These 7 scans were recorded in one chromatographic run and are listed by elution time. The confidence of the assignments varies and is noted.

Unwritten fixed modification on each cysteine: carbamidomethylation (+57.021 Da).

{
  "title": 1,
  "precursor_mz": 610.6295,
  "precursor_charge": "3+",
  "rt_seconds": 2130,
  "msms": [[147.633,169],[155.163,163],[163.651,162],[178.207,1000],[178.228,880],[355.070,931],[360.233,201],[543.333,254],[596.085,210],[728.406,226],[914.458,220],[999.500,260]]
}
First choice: NQGGGLSSSGAGEGQGPK[GG]K
Probability: 0.50
Alternative assignments: NQGGGLSSSGAGEGQGPKK[GG] (0.05); none of these (0.45)
Interpreted peaks for the leading candidate:
543.333 → y4
728.406 → y6
914.458 → y8

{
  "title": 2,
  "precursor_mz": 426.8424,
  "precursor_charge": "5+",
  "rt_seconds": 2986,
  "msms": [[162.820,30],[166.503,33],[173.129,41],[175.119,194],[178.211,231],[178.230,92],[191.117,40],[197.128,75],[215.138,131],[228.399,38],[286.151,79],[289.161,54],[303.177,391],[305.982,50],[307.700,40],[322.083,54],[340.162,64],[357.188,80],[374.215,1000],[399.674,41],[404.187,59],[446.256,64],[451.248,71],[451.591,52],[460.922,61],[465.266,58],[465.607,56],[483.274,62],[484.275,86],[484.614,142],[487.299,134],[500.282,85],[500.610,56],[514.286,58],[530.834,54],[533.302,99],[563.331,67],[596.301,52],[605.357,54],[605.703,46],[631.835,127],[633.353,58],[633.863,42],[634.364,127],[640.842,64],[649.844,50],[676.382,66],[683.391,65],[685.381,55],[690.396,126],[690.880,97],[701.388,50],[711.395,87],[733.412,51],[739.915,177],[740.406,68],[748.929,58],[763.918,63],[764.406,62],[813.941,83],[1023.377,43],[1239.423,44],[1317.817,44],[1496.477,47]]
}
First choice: ELEK[GG]KFSGKHVVFIAQR
Probability: 0.55
Alternative assignments: ELEKKFSGK[GG]HVVFIAQR (0.20); ELEKK[GG]FSGKHVVFIAQR (0.10)
Interpreted peaks for the leading candidate:
175.119 → y1
215.138 → a2
286.151 → y2-NH3
303.177 → y2
357.188 → y3-NH3
374.215 → y3
483.274 → internal-HVVF
487.299 → y4
500.282 → internal-EK[GG]K
533.302 → prec++++
596.301 → b4-H2O
634.364 → y5
640.842 → b10-H2O++
649.844 → b10++
739.915 → b12-H2O++
740.406 → b12-NH3++
813.941 → b13-NH3++

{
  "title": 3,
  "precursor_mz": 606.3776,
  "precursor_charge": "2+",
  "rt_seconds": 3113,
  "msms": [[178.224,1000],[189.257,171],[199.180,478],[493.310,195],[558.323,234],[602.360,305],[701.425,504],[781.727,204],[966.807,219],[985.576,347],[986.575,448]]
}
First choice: LLGNLVVK[GG]NK
Probability: 0.80
Alternative assignments: LLGNLVVKNK[GG] (0.10)
Interpreted peaks for the leading candidate:
199.180 → a2
493.310 → b5-H2O
602.360 → y4
701.425 → y5
985.576 → y8

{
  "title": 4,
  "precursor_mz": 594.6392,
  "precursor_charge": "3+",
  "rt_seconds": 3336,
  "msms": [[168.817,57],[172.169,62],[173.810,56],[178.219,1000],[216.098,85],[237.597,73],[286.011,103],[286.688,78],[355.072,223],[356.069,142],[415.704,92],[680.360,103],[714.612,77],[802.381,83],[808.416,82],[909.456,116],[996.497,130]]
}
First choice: SQNTK[GG]ISTQLDFASK
Probability: 0.90
Alternative assignments: n/a
Modifications: a diglycine remnant of ubiquitin on K5 | Order not fixed by the main ion series: S1-Q2, N3-I6, L10-K15
Interpreted peaks:
216.098 → b2
680.360 → y6
808.416 → y7
909.456 → y8
996.497 → y9

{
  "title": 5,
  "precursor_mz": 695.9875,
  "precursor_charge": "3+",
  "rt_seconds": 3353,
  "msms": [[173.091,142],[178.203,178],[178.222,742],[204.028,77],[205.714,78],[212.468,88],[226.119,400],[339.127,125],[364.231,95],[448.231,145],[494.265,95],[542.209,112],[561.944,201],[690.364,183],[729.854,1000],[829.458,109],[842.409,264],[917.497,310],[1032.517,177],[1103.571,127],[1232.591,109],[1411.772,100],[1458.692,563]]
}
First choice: EASDPQPEEADGGLK[GG]SWR
Probability: 0.90
Alternative assignments: n/a
Modifications: a diglycine remnant of ubiquitin on K15 | Order not fixed by the main ion series: E1-D4, P5-Q6, P7-E8, G12-L14, S16-R18
Interpreted peaks:
173.091 → a2
226.119 → internal-PQ
448.231 → y3
542.209 → internal-PEEAD
690.364 → y4
729.854 → y12++
842.409 → y14++
917.497 → y7
1032.517 → y8
1103.571 → y9
1232.591 → y10
1458.692 → y12

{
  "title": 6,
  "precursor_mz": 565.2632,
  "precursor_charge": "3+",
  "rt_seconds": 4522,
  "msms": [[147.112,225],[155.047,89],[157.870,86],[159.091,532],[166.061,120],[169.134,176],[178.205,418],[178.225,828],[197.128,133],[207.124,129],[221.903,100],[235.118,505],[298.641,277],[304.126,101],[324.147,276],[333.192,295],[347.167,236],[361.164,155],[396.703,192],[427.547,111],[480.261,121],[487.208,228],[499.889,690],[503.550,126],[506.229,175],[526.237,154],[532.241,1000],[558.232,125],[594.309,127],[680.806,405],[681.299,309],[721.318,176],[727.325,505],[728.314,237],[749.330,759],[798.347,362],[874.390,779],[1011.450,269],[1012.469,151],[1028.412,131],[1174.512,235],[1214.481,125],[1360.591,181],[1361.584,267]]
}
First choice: VPHWYHFSCFWK
Probability: 0.99
Alternative assignments: n/a
Modifications: only the fixed ones | Order not fixed by the main ion series: S8-C9
Interpreted peaks:
147.112 → y1
159.091 → immonium W
169.134 → a2
197.128 → b2
207.124 → internal-PH-CO
235.118 → internal-PH
324.147 → internal-HW
333.192 → y2
480.261 → y3
487.208 → internal-HWY
499.889 → y10+++
506.229 → y7++
532.241 → y11+++
680.806 → y9++
681.299 → b10++
721.318 → internal-PHWYH
727.325 → y5
749.330 → y10++
874.390 → y6
1011.450 → y7
1174.512 → y8
1360.591 → y9
1361.584 → b10

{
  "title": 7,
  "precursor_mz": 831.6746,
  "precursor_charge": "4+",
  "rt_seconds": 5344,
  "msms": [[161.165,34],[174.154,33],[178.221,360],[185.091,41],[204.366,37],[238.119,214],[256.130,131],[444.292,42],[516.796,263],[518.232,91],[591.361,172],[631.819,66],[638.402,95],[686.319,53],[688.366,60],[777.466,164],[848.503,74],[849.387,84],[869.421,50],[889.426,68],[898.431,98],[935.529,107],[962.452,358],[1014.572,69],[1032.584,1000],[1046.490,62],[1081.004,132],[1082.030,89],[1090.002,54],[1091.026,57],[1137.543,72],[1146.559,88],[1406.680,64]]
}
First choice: KEEMPATK[GG]GGFSFGNVEPASLPSASVFVLGR
Probability: 0.85
Alternative assignments: none of these (0.15)
Modifications: a diglycine remnant of ubiquitin on K8 | Order not fixed by the main ion series: K1-M4, P5-A6, T7-E17, P18-A19, S25-V26, V28-R31
Interpreted peaks:
185.091 → b3-H2O++
238.119 → internal-PAS-H2O
256.130 → internal-PAS
444.292 → y4
516.796 → y10++
518.232 → b4
591.361 → y5
686.319 → b6
777.466 → y7
848.503 → y8
889.426 → b16-NH3++
935.529 → y9
962.452 → b17++
1014.572 → y10-H2O
1032.584 → y10
1046.490 → b19++
1081.004 → b20-H2O++
1090.002 → b20++
1137.543 → b21-H2O++
1146.559 → b21++

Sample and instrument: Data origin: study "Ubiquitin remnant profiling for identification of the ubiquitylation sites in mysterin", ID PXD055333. Biological source: Homo sapiens. Conditions of this sample: strain: HEK293T; material: cells; extract: K-ε-GG ubiquitin remnant peptide enrichment. Protease for the digest: trypsin. Acquisition: HCD on Orbitrap Fusion Lumos.